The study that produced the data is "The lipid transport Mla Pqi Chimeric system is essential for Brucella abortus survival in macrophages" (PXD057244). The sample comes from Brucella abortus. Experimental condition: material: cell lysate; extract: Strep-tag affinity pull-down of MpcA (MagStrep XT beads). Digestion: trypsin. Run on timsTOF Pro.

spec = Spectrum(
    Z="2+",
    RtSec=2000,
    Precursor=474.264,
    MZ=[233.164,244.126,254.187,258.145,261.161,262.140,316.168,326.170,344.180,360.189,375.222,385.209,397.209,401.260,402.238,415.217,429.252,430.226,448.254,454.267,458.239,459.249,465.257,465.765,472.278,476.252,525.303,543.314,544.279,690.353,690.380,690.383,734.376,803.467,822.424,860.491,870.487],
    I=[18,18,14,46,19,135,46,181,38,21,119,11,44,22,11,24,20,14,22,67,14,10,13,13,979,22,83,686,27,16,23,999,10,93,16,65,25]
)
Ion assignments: y2 (262.140), y3 (375.222), y4 (472.278), y5 (543.314), y6 (690.383), y7 (803.467), y7^2+ (402.238), y8 (860.491), b3 (258.145), b5 (476.252), y4-H2O (454.267), y5-H2O (525.303), b5-H2O (458.239), a5 (448.254), p-H2O^2+ (465.257), internal LF-CO (233.164), internal LF (261.161), internal FAP (316.168), internal PID (326.170), internal APID (397.209), internal LFAP (429.252)
Call: SGLFAPIDK, 0.99
PTMs: none | Molecular formula: C44H70N10O13 | Calculated mass: 946.5124 Da | Backbone bonds with an ion: 7 of 8 | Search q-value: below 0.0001 | Taxon: Brucella abortus | Neutral mass: 946.513 Da | Order taken from the database: D8-K9